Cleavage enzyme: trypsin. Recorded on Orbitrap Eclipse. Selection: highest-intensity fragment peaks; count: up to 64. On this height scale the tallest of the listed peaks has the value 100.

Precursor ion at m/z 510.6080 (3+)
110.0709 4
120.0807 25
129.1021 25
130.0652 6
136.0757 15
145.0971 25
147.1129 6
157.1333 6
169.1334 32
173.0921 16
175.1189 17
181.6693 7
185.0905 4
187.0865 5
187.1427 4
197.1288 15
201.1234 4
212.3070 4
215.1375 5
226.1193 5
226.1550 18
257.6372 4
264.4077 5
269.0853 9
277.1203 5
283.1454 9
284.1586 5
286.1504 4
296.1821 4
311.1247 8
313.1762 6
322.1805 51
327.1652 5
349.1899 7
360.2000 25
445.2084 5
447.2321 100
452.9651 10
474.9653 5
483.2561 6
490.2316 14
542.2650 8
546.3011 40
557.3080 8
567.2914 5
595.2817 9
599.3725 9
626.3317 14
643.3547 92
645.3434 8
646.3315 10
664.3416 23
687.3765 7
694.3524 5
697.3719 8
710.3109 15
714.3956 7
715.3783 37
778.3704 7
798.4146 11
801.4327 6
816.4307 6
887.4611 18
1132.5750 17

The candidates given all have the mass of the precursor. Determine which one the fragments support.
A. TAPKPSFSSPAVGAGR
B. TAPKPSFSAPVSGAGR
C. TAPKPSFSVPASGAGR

B

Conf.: 0.99
Matched peaks: 175.1189 (y1), 360.2000 (y4), 447.2321 (y5), 546.3011 (y6), 643.3547 (y7), 322.1805 (y7 2+), 714.3956 (y8), 801.4327 (y9), 1132.5750 (y12), 173.0921 (b2), 816.4307 (b8), 887.4611 (b9), 286.1504 (y3-NH3), 626.3317 (y7-NH3), 313.1762 (y7-H2O 2+), 697.3719 (y8-NH3), 349.1899 (y8-NH3 2+), 798.4146 (b8-H2O), 145.0971 (a2), 169.1334 (int PV-CO), 185.0905 (int PS), 197.1288 (int PV), 226.1550 (int PK), 284.1586 (int PVS), 490.2316 (int PSFSA), 557.3080 (int PKPSF), 120.0807 (Imm-F)
Likely co-fragmented peptide: YPPSPPPQPTQYR (3+), giving 445.2084 (b4), 542.2650 (b5), 567.2914 (y4), 664.3416 (y5)